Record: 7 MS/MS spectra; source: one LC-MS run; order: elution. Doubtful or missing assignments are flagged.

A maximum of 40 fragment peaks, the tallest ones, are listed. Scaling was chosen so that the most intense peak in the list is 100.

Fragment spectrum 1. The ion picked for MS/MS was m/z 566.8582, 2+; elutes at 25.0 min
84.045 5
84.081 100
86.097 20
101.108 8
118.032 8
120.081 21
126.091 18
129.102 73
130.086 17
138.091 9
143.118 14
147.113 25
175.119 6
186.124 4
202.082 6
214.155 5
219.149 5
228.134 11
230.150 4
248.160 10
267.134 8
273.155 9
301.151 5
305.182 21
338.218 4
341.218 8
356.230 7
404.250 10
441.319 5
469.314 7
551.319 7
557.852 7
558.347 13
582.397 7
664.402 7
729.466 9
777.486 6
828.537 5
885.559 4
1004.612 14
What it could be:
1) KGK[Acetyl]ILFVGTK, 0.85
Modified residues: acetylation on K3
Order taken from the database: none
Marked peaks:
mz,ion
84.08,imm K-NH3
86.10,imm L/I
101.11,a_1
120.08,imm F
126.09,imm K(ac)-NH3
129.10,y_1-H2O
130.09,y_1-NH3
143.12,imm K(ac)
147.11,y_1
186.12,b_2
228.13,int(GK[Acetyl])
230.15,y_2-H2O
248.16,y_2
305.18,y_3
338.22,b_3-H2O
341.22,int(GK[Acetyl]I)
356.23,b_3
404.25,y_4
441.32,a_4
469.31,b_4
551.32,y_5
557.85,precursor-H2O++
558.35,precursor-NH3++
582.40,b_5
664.40,y_6
729.47,b_6
777.49,y_7
828.54,b_7
885.56,b_8
1004.61,y_9

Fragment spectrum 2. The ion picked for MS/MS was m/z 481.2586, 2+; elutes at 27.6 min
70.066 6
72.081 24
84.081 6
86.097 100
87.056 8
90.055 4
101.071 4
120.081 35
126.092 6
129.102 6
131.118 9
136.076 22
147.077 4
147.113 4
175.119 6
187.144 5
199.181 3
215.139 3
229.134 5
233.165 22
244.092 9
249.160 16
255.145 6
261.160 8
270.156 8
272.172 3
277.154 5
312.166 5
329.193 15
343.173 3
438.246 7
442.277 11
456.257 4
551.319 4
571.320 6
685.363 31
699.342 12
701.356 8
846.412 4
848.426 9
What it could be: unknown

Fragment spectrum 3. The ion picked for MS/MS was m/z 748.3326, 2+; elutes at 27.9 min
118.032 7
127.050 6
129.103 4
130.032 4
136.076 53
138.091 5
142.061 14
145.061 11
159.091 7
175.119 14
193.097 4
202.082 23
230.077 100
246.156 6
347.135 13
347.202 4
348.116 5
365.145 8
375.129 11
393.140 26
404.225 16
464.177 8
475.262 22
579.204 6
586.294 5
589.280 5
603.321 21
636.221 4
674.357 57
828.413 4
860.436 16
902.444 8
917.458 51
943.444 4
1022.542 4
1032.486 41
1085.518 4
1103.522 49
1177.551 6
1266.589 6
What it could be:
1) [Carbamidomethyl]-DGYADGWAQAGTAR, 0.70
2) D[Carbamidomethyl]GYADGWAQAGTAR, 0.05
Marked peaks for the first candidate:
mz,ion
136.08,imm Y
145.06,a_1
159.09,imm W
175.12,y_1
202.08,a_2
230.08,b_2
246.16,y_2
347.20,y_3
365.15,a_3
375.13,b_3-H2O
393.14,b_3
404.23,y_4
464.18,b_4
475.26,y_5
579.20,b_5
586.29,y_6-NH3
603.32,y_6
636.22,b_6
674.36,y_7
860.44,y_8
917.46,y_9
1032.49,y_10
1085.52,y_11-H2O
1103.52,y_11
1266.59,y_12

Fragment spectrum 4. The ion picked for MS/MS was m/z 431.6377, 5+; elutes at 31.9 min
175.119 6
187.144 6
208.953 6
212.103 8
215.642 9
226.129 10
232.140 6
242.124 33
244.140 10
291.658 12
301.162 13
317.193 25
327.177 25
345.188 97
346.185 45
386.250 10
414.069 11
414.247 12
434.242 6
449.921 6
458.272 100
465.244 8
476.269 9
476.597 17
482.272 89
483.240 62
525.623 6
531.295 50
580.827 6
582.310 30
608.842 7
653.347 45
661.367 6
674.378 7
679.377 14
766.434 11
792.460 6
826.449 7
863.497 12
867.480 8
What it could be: no confident match

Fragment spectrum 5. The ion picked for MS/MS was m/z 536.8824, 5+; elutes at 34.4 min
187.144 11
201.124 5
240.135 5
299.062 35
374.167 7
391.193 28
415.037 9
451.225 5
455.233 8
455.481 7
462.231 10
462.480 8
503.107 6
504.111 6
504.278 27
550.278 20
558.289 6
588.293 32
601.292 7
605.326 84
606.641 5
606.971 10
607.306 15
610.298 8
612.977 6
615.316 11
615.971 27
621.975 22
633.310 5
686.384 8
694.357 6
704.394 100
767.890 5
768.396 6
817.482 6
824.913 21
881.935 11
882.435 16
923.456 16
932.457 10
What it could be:
1) KQVSDGVAHIH[Carbamidomethyl]ASFNNTIVTITDR, 0.20
2) KQVSDGVAH[Carbamidomethyl]IHASFNNTIVTITDR, 0.20
Marked peaks for the first candidate:
mz,ion
201.12,int(VT)
240.14,b_2-NH3
374.17,y_3-NH3
391.19,y_3
504.28,y_4
550.28,b_15+++
558.29,b_5
588.29,b_16+++
605.33,y_5
615.32,b_6
621.98,b_17+++
686.38,y_6-H2O
694.36,b_13++
704.39,y_6
767.89,b_14++
768.40,b_8-NH3
817.48,y_7
824.91,b_15++
881.94,b_16++
882.44,b_16++ M+1
923.46,b_17-H2O++
932.46,b_17++

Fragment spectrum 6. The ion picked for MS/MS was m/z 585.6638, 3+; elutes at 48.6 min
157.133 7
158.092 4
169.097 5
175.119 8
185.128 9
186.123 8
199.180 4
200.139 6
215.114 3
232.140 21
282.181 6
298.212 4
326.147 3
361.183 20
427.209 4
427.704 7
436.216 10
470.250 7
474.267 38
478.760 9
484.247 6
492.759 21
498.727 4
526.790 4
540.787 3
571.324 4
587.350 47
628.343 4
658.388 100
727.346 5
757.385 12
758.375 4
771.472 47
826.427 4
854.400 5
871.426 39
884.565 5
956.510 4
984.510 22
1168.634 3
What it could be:
1) [Carbamidomethyl]-LKGNTGENLLALLEGR, 0.45
2) LK[Carbamidomethyl]GNTGENLLALLEGR, 0.25
Marked peaks for the first candidate:
mz,ion
157.13,int(LA-CO)
158.09,y_1-NH3
175.12,y_1
185.13,int(LA)
186.12,int(KG)
215.11,y_2-NH3
232.14,y_2
282.18,b_2-NH3
298.21,int(LLA)
361.18,y_3
427.21,b_8-H2O++
427.70,b_8-NH3++
436.22,b_8++
474.27,y_4
484.25,b_9-NH3++
492.76,b_9++
540.79,b_10-NH3++
571.32,b_5
587.35,y_5
628.34,b_6
658.39,y_6
757.39,b_7
771.47,y_7
854.40,b_8-NH3
871.43,b_8
956.51,a_9
984.51,b_9
1168.63,b_11

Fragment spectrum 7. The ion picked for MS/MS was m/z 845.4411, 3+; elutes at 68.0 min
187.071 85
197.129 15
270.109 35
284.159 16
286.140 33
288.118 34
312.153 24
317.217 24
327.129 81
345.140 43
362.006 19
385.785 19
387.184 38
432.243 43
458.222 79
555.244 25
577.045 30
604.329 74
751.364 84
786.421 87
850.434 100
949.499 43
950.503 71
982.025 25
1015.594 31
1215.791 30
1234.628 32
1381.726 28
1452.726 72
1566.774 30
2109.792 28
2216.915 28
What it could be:
1) DATGIDPVSLIAFDK[Acetyl]VVM[Oxidation]TADAVK, 0.90
Modified residues: acetylation on K15 and oxidation on M18
Order taken from the database: D1-A2, D6-I11, A12-F13, D14-K15, T19-A20, A22-K24
Marked peaks:
mz,ion
187.07,b_2
197.13,int(PV)
270.11,b_3-H2O
284.16,int(PVS)
286.14,int(DK[Acetyl])
288.12,b_3
312.15,int(DPV)
317.22,y_3
327.13,b_4-H2O
345.14,b_4
387.18,int(TGID)
432.24,y_4
458.22,b_5
555.24,b_6-H2O
604.33,y_6
751.36,y_7
850.43,y_8
949.50,y_9
1234.63,y_11
1452.73,y_13

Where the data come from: Protease: trypsin. Acquired with HCD fragmentation.